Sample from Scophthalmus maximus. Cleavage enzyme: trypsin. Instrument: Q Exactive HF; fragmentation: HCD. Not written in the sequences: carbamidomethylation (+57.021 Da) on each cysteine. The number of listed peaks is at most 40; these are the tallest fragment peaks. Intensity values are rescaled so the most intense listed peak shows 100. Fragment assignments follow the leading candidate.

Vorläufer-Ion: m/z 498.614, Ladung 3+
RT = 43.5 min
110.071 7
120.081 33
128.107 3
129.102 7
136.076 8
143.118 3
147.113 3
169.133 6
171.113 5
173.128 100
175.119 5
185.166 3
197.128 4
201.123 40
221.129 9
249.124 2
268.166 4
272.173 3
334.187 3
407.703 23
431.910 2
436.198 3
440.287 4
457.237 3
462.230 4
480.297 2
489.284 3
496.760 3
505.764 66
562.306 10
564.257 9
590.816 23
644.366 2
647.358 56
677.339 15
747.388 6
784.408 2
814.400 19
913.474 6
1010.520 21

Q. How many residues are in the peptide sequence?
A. The peptide is 13 residues long.

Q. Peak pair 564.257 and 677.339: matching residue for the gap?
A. The gap comes to 113.082. The residue that fits is leucine or isoleucine (L/I), residue mass 113.084.

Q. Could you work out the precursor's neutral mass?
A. The neutral mass is 1492.820 Da, from (m/z − 1.00728) × 3.

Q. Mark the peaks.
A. {"y1 +R": 175.119, "y3 +TC": 436.198, "y4 +Q": 564.257, "y5 +L": 677.339, "y6 +H": 814.400, "y6(2+)": 407.703, "y7 +V": 913.474, "y7(2+)": 457.237, "y8 +P": 1010.520, "y8(2+)": 505.764, "y9(2+) +L": 562.306, "y10(2+) +G": 590.816, "y11(2+) +L": 647.358, "y11(3+)": 431.910, "b2 +TV": 201.123, "y8-18(2+)": 496.760, "a2": 173.128, "internal-LG-28": 143.118, "internal-PV-28": 169.133, "internal-LG": 171.113, "internal-PV": 197.128, "internal-GLP": 268.166, "internal-PVH": 334.187, "imm. H": 110.071}

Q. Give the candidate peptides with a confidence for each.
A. TVLGLPVHLQTCR
Assignment confidence: 0.99
Other contenders: none in contention